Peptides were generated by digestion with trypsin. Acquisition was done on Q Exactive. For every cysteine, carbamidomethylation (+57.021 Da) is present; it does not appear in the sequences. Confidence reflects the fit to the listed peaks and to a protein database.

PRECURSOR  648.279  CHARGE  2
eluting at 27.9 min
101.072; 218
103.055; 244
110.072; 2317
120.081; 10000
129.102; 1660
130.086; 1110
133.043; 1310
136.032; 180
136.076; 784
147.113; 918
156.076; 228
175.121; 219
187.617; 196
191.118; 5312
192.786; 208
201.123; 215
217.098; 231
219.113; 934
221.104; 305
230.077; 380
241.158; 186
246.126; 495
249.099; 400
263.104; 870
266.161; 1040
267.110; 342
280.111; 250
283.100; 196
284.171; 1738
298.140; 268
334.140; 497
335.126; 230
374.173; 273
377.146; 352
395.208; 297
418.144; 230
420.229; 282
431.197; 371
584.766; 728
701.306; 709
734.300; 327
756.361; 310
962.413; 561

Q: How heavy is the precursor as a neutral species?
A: 1294.543 Da, which is the difference m/z − 1.00728 multiplied by 2.

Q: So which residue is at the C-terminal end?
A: Residue: lysine (K).

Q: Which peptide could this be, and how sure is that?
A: AFDNFCQEHK
Probability: 0.99

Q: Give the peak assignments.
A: Q immonium at 101.072; H immonium at 110.072; F immonium at 120.081; y1-H2O at 129.102; y1-NH3 at 130.086; C(cam) immonium at 133.043; y1 at 147.113; a2 at 191.118; b2 at 219.113; int. DN at 230.077; int. EH-H2O at 249.099; int. FD at 263.104; y2-H2O at 266.161; int. EH at 267.110; y2 at 284.171; b3 at 334.140; int. FDN at 377.146; y3-H2O at 395.208; y5 at 701.306; y7 at 962.413

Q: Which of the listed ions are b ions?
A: b2 and b3.

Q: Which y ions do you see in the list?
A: y1, y2, y5 and y7.

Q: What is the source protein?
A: AAA+ ATPase domain-containing protein (HMPREF9195_00777, A0AA87TGV9, Treponema medium), residues 387 to 396.

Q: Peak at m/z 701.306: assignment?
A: The ion y5 accounts for m/z 701.306: the last 5 residues (CQEHK), charge 1+.